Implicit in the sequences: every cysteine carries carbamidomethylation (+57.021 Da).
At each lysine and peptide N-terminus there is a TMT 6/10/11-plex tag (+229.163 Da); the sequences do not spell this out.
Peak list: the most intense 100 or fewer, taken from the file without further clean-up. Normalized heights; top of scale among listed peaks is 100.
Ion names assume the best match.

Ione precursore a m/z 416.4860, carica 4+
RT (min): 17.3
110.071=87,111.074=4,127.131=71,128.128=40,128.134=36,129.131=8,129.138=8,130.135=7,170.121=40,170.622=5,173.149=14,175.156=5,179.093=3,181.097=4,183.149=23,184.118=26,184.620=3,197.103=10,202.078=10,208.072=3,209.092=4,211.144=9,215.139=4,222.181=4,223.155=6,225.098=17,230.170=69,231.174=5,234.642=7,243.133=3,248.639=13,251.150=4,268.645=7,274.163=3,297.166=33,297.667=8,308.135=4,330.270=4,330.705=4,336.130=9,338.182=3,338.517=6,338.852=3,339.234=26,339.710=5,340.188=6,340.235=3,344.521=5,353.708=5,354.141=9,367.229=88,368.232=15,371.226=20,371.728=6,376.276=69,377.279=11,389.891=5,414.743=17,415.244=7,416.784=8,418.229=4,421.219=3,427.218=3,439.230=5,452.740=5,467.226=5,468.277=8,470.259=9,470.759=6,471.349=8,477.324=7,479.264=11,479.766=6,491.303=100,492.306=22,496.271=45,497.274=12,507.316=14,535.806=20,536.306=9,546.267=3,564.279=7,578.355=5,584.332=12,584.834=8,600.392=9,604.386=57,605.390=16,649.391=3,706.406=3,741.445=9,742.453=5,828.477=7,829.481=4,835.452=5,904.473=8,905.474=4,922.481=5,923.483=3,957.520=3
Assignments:
376.276: y1+
491.303: y2+
604.386: y3+
741.445: y4+
371.226: y4++
828.477: y5+
414.743: y5++
957.520: y6+
479.264: y6++
535.806: y7++
584.332: y8++
389.891: y8+++
367.229: b1+
184.118: b1++
496.271: b2+
248.639: b2++
297.166: b3++
706.406: b4+
353.708: b4++
835.452: b5+
418.229: b5++
922.481: b6+
470.259: y6-H2O++
904.473: b6-H2O+
452.740: b6-H2O++
339.234: a1+
468.277: a2+
183.149: int. PL-CO
197.103: int. SH-CO
211.144: int. PL
215.139: int. LE-CO
223.155: int. HI-CO
225.098: int. SH
243.133: int. LE
251.150: int. HI
336.130: int. ESH-H2O
338.182: int. SHI
340.188: int. EPL
354.141: int. ESH
427.218: int. PLES
467.226: int. LESH
564.279: int. PLESH
110.071: imm H
230.170: cleaved tag
127.131: reporter
128.128: reporter
128.134: reporter
129.131: reporter
129.138: reporter
130.135: reporter
111.074: imm H M+1
184.620: b1++ M+1
231.174: cleaved tag M+1
297.667: b3++ M+1
340.235: a1+ M+1
368.232: b1+ M+1
371.728: y4++ M+1
377.279: y1+ M+1
415.244: y5++ M+1
470.759: y6-H2O++ M+1
479.766: y6++ M+1
492.306: y2+ M+1
497.274: b2+ M+1
536.306: y7++ M+1
584.834: y8++ M+1
605.390: y3+ M+1
742.453: y4+ M+1
829.481: y5+ M+1
905.474: b6-H2O+ M+1
923.483: b6+ M+1
Candidate: HEPLESHIDK
Probability: 0.99
Other contenders: nothing close
Matched intensity: 85%; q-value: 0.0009; Specificity: one end was not made by the enzyme; Order not shown by the fragments: none

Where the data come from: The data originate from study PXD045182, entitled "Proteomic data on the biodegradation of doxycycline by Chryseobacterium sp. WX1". organism=Chryseobacterium sp. P567. Recorded for this sample: strain: WX1; material: cells; time: 24 h; medium: doxycycline degradation medium. Proteolysis was carried out with trypsin. The instrument was Orbitrap Exploris 480, and the fragmentation method was HCD.